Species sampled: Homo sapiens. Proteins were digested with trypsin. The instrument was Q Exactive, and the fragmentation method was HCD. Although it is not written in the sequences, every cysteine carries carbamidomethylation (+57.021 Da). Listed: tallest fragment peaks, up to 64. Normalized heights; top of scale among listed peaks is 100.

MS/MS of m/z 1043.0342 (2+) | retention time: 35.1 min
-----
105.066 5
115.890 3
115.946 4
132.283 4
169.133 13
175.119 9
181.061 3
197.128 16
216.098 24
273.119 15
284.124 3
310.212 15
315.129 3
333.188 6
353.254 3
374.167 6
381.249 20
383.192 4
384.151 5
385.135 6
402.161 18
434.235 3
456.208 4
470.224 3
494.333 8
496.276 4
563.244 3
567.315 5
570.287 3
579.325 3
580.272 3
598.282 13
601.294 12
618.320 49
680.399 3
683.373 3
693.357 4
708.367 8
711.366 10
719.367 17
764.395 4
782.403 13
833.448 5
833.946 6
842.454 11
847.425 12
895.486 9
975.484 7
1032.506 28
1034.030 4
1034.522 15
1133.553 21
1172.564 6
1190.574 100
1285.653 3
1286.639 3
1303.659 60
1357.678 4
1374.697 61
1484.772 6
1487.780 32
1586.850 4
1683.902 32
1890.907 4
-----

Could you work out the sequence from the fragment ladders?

Taking the precursor at m/z 1043.0342 with its charge of 2+, we get a neutral mass of 2084.054 Da.

y series | from C-terminus | start H2O + H+ (19.018):
y1 175.119: +156.101 = R
y3 333.188: +158.069 = possibly A + S, or G + T
y4 434.235: +101.047 = T
y6 618.320: +184.085 = possibly P + S
y7 719.367: +101.047 = T
y8 847.425: +128.058 = Q
y9 975.484: +128.059 = Q
y10 1032.506: +57.022 = G
y11 1133.553: +101.047 = T
y12 1190.574: +57.021 = G
y13 1303.659: +113.085 = L/I
y14 1374.697: +71.038 = A
y15 1487.780: +113.083 = L/I
y16 1586.850: +99.070 = V
y17 1683.902: +97.052 = P
From the last y ion up to MH+: 401.16 = a gap, not read here

b ladder (N-terminus first), start = proton (1.007):
b2 216.098: +215.091 = possibly N + T, or Q + S
b3 273.119: +57.021 = G
b4 402.161: +129.042 = E
b6 598.282: +196.121 = possibly P + V
b7 711.366: +113.084 = L/I
b8 782.403: +71.037 = A
b9 895.486: +113.083 = L/I

That gives {215.091}GEPVLALGTGQQT{184.085}T{158.069}R; these steps do not settle the rest. L is written for L/I.

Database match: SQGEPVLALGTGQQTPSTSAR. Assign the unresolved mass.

215.091 = SQ (calculated 215.091)
184.085 = PS (calculated 184.085)
158.069 = SA (calculated 158.069)
Peptide mass: 2084.050 Da (calculated).

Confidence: 99%
Peak assignments:
- 169.133: int PV-CO
- 175.119: y1
- 197.128: int PV
- 216.098: b2
- 273.119: b3
- 284.124: int GEP
- 310.212: int PVL
- 315.129: int QGE
- 333.188: y3
- 374.167: a4
- 381.249: int PVLA
- 383.192: int GEPV
- 384.151: b4-H2O
- 385.135: b4-NH3
- 402.161: b4
- 434.235: y4
- 494.333: int PVLAL
- 570.287: a6
- 580.272: b6-H2O
- 598.282: b6
- 601.294: y6-NH3
- 618.320: y6
- 683.373: a7
- 693.357: b7-H2O
- 711.366: b7
- 719.367: y7
- 764.395: b8-H2O
- 782.403: b8
- 833.448: y17-H2O^2+
- 833.946: y17-NH3^2+
- 842.454: y17^2+
- 847.425: y8
- 895.486: b9
- 975.484: y9
- 1032.506: y10
- 1034.030: precursor-H2O^2+
- 1034.522: precursor-NH3^2+
- 1133.553: y11
- 1172.564: y12-H2O
- 1190.574: y12
- 1285.653: y13-H2O
- 1286.639: y13-NH3
- 1303.659: y13
- 1357.678: y14-NH3
- 1374.697: y14
- 1487.780: y15
- 1586.850: y16
- 1683.902: y17